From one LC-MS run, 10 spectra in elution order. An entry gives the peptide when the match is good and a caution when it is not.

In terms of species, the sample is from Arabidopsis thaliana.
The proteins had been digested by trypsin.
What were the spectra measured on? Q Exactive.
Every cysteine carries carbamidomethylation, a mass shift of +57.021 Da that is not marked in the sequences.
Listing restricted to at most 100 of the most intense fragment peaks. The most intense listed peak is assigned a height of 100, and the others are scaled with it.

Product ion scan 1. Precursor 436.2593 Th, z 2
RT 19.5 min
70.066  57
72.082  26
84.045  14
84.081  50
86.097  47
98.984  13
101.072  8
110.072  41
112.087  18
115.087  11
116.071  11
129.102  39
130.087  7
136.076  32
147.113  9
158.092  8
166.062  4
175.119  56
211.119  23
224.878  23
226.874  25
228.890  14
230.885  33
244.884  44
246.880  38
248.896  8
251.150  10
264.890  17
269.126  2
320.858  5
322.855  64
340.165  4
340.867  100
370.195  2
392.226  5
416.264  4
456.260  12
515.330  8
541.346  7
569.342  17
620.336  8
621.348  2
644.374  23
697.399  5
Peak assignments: 72.08 = Imm-V | 84.05 = Imm-E-H2O | 86.10 = Imm-L/I | 101.07 = Imm-Q | 112.09 = Imm-R-NH3 | 158.09 = y1-NH3 | 175.12 = y1 | 211.12 = b2-NH3 | 340.17 = b3-NH3 | 392.23 = y6-NH3 2+ | 416.26 = y3 | 456.26 = b4 | 515.33 = y4 | 541.35 = a5 | 569.34 = b5 | 644.37 = y5 | 697.40 = b6
Proposed peptides:
- AREVLQR, very high, 99%

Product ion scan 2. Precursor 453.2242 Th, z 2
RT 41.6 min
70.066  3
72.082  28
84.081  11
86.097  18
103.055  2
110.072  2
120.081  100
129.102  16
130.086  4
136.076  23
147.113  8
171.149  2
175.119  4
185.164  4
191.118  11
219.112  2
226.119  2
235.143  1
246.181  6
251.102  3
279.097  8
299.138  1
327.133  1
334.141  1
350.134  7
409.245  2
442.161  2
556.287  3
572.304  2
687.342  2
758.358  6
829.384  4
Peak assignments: 72.08 = Imm-V | 84.08 = Imm-K-NH3 | 120.08 = Imm-F | 129.10 = y1-H2O | 130.09 = y1-NH3 | 136.08 = Imm-Y | 147.11 = y1 | 191.12 = a2 | 219.11 = b2 | 246.18 = y2 | 251.10 = internal DY-CO | 279.10 = internal DY | 299.14 = internal YY-CO | 327.13 = internal YY | 334.14 = b3 | 350.13 = internal ADY | 409.25 = y3 | 442.16 = internal DYY | 572.30 = y4 | 687.34 = y5 | 758.36 = y6
Proposed peptides:
- FADYYVK, very high, 99%

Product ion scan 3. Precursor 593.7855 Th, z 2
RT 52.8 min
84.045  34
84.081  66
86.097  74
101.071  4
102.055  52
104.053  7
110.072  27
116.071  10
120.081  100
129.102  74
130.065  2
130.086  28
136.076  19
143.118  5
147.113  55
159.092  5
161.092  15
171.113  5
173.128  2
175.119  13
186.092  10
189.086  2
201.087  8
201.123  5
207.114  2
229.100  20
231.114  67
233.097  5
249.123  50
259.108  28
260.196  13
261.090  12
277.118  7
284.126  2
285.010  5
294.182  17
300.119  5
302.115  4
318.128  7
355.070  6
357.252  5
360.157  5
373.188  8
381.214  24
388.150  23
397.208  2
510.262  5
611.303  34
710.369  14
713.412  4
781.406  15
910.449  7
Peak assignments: 84.05 = Imm-E-H2O | 84.08 = Imm-K-NH3 | 102.06 = a1 | 120.08 = Imm-F | 129.10 = y1-H2O | 130.09 = y1-NH3 | 143.12 = internal AV-CO | 147.11 = y1 | 171.11 = internal AV | 173.13 = internal VT-CO | 201.09 = internal EA | 201.12 = internal VT | 249.12 = a2 | 259.11 = b2-H2O | 277.12 = b2 | 294.18 = y2 | 300.12 = internal TES-H2O | 318.13 = internal TES | 381.21 = y3 | 388.15 = b3-H2O | 510.26 = y4 | 611.30 = y5 | 710.37 = y6 | 781.41 = y7 | 910.45 = y8
Proposed peptides:
- EFEAVTESFK, very high, 99%

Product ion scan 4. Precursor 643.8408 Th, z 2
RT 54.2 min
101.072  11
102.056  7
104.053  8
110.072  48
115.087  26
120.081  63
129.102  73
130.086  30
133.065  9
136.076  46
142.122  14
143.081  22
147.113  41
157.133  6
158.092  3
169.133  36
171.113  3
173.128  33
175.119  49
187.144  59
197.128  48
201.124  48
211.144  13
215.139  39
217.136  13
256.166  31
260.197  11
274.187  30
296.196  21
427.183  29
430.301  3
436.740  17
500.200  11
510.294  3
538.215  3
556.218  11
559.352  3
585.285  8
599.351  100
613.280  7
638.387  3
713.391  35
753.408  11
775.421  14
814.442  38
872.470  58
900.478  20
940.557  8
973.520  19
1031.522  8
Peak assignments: 104.05 = Imm-M | 115.09 = a2 | 120.08 = Imm-F | 129.10 = y1-H2O | 130.09 = y1-NH3 | 136.08 = Imm-Y | 143.08 = b2 | 147.11 = y1 | 256.17 = b3 | 260.20 = y2 | 510.29 = y4 | 638.39 = y5 | 753.41 = y6 | 900.48 = y7 | 1031.52 = y8
Proposed peptides:
- AALMFDKYSIK, high, 90%

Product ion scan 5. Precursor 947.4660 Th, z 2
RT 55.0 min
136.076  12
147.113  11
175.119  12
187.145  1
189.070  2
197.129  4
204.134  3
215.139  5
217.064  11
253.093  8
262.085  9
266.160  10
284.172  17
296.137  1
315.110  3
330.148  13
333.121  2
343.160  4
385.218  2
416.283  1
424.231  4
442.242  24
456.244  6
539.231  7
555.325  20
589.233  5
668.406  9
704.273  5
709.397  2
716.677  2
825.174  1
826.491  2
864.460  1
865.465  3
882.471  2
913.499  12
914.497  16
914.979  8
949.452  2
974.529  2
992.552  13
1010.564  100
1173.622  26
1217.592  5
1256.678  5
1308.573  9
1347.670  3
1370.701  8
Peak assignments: 136.08 = Imm-Y | 147.11 = y1 | 262.09 = internal GM(+15.99)G | 266.16 = y2-H2O | 284.17 = y2 | 296.14 = internal GTH | 343.16 = internal PSSA | 385.22 = y3 | 424.23 = y4-H2O | 442.24 = y4 | 456.24 = internal PSSAL | 555.33 = y5 | 668.41 = y6 | 704.27 = b7-NH3 | 826.49 = y8 | 913.50 = y9 | 992.55 = y10-H2O | 1010.56 = y10 | 1173.62 = y11
Proposed peptides:
- LGM(+15.99)GTNMYPSSALLGTHK, low, 55%
- LGMGTNM(+15.99)YPSSALLGTHK, low, 45%
The peaks do not settle the modification site.

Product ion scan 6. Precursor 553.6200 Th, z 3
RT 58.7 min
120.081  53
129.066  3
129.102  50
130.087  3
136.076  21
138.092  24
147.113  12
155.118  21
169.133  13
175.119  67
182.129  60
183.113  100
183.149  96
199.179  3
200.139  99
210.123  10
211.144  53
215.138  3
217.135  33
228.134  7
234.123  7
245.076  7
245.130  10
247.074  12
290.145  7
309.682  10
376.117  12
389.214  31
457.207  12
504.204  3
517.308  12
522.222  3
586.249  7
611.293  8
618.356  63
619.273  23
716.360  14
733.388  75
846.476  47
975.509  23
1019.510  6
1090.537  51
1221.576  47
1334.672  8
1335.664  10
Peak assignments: 175.12 = y1 | 183.15 = internal PL-CO | 200.14 = a2 | 210.12 = b2-H2O | 211.14 = internal PL | 217.14 = internal LM-CO | 228.13 = b2 | 245.08 = internal DE | 245.13 = internal LM | 247.07 = internal MD | 290.15 = y2 | 309.68 = y5 2+ | 376.12 = internal MDE | 389.21 = y3 | 517.31 = y4 | 611.29 = y10 2+ | 618.36 = y5 | 716.36 = y12 2+ | 733.39 = y6 | 975.51 = y8 | 1090.54 = y9 | 1221.58 = y10 | 1334.67 = y11 | 1335.66 = y11 M+1
Proposed peptides:
- QVPLMDEIDTKVDR, very high, 99%

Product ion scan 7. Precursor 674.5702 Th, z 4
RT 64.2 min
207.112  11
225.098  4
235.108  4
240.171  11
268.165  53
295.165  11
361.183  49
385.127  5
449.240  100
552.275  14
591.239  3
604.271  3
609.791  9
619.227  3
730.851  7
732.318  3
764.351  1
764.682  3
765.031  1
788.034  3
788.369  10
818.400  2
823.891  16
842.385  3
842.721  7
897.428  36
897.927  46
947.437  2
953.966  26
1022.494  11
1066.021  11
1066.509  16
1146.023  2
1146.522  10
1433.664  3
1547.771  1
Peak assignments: 361.18 = y3 | 385.13 = internal CSH | 552.28 = y9 2+ | 604.27 = y5 | 609.79 = y10 2+ | 730.85 = y12 2+ | 764.35 = y18 3+ | 764.68 = y18 3+ M+1 | 788.03 = y19 3+ | 818.40 = y7 | 823.89 = y13 2+ | 842.39 = y20 3+ | 842.72 = y20 3+ M+1 | 897.43 = y14 2+ | 897.93 = y14 2+ M+1 | 947.44 = y8 | 953.97 = y15 2+ | 1022.49 = y16 2+ | 1066.02 = y17 2+ | 1146.02 = y18 2+
Proposed peptides:
- AVYACSHLFWLEDRETIQDGER, very high, 99%

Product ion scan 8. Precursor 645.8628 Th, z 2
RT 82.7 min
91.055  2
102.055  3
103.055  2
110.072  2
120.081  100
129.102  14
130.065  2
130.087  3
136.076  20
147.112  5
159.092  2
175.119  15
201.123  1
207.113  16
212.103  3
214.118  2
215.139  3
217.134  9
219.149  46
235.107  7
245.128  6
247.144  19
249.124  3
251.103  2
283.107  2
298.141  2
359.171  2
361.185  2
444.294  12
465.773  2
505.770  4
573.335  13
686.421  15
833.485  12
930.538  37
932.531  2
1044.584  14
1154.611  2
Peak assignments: 102.06 = Imm-E | 120.08 = Imm-F | 175.12 = y1 | 212.10 = internal NP | 214.12 = internal VN | 217.13 = internal PF-CO | 219.15 = a2 | 245.13 = internal PF | 247.14 = b2 | 359.17 = internal NPF | 361.19 = b3 | 444.29 = y4 | 465.77 = y8 2+ | 573.34 = y5 | 686.42 = y6 | 833.49 = y7 | 930.54 = y8 | 1044.58 = y9
Proposed peptides:
- FVNPFLEGLVR, very high, 99%

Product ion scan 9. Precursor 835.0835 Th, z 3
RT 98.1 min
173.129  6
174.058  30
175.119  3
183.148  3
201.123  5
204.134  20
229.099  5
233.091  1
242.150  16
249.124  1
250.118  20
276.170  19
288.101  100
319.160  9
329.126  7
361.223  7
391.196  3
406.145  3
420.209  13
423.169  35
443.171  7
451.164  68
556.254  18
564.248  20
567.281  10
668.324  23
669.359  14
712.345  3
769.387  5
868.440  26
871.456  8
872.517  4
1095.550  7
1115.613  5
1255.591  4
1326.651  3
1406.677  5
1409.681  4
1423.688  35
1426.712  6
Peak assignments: 173.13 = internal IS-CO | 174.06 = b1 | 201.12 = internal IS | 204.13 = y2 | 242.15 = internal LGA | 249.12 = internal TF | 276.17 = internal FK | 288.10 = b2 | 319.16 = y3 | 329.13 = internal PAC | 391.20 = internal NYL | 420.21 = y4 | 423.17 = a3 | 443.17 = internal PACN | 451.16 = b3 | 556.25 = internal PACNI | 564.25 = b4 | 567.28 = y5 | 668.32 = y6 | 712.35 = y13 2+ | 868.44 = y8 | 1255.59 = y11 | 1423.69 = y13
Proposed peptides:
- (+42.01)-MNYLLGAFKPACNISITFTDGK, very high, 99%

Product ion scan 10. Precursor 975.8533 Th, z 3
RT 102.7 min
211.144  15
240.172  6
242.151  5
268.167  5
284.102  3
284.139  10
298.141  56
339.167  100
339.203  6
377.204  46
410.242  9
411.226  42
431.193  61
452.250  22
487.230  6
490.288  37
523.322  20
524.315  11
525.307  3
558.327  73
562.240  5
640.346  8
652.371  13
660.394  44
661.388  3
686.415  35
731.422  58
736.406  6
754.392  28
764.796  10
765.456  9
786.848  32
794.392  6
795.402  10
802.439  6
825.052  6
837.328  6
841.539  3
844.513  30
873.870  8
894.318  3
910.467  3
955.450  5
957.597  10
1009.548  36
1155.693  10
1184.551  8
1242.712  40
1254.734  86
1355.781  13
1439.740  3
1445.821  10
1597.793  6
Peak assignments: 242.15 = internal IAG | 268.17 = internal PGI | 298.14 = internal PAE | 339.20 = internal APGI | 377.20 = y3 | 410.24 = b5 | 411.23 = internal PAEL | 431.19 = internal PAFD | 487.23 = internal SVWN | 490.29 = y4 | 523.32 = b6 | 640.35 = internal PGISVW | 660.39 = y6 | 731.42 = y7 | 844.51 = y8 | 910.47 = y17 2+ | 957.60 = y9 | 1009.55 = b10 | 1254.73 = y12 | 1355.78 = y13 | 1439.74 = b14
Proposed peptides:
- IAAPGISVWNPAFDMTPAELIAGIITEK, high, 90%